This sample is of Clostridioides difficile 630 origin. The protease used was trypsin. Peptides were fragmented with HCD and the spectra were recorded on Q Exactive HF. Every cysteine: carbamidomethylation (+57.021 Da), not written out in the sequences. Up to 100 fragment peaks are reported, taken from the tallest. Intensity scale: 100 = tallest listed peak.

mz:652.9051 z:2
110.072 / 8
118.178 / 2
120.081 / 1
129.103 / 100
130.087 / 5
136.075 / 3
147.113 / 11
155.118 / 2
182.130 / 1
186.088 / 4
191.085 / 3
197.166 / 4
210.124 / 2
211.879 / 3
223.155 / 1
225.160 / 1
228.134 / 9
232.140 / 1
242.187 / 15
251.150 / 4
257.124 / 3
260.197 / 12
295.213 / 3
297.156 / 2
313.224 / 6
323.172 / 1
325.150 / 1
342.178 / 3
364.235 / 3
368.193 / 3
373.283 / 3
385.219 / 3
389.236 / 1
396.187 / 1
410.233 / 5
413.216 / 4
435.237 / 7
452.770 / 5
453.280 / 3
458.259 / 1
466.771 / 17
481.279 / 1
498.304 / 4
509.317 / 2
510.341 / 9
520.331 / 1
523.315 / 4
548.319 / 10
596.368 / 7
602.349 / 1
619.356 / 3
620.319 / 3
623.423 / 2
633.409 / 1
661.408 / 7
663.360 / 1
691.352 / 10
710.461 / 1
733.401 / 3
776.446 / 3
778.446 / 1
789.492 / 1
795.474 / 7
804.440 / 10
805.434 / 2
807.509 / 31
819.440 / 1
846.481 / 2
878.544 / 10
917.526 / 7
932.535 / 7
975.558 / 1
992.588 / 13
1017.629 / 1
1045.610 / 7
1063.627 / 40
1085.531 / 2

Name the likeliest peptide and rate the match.
LKANAPSLHIIK (99%)

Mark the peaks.
y1 147.113, y2 260.197, y3 373.283, y4 510.341, y5 623.423, y6 710.461, y7 807.509, y8 878.544, y9 992.588, y10 1063.627, y11^2+ 596.368, b2 242.187, b3 313.224, b5 498.304, b8 795.474, b9 932.535, b9^2+ 466.771, b10 1045.610, b10^2+ 523.315, y1-H2O 129.103, y1-NH3 130.087, y7-H2O 789.492, y9-NH3 975.558, b2-NH3 225.160, b3-H2O 295.213, b5-NH3 481.279, b8-NH3 778.446, b8-H2O^2+ 389.236, b9-NH3^2+ 458.259, a10 1017.629, int. AN 186.088, int. LH-CO 223.155, int. LH 251.150, int. ANA 257.124, int. LHI 364.235, int. KANA 385.219, int. PSLH 435.237, int. PSLHI 548.319, int. PSLHII 661.408, Imm-H 110.072

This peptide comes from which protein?
Stage IV sporulation protein A (spoIVA, Q182W3), residues 392 to 403.

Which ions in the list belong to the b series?
b2, b3, b5, b8, b9 and b10.

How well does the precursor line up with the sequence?
Since the calculated m/z is 652.9061, the error works out to -1.5 ppm.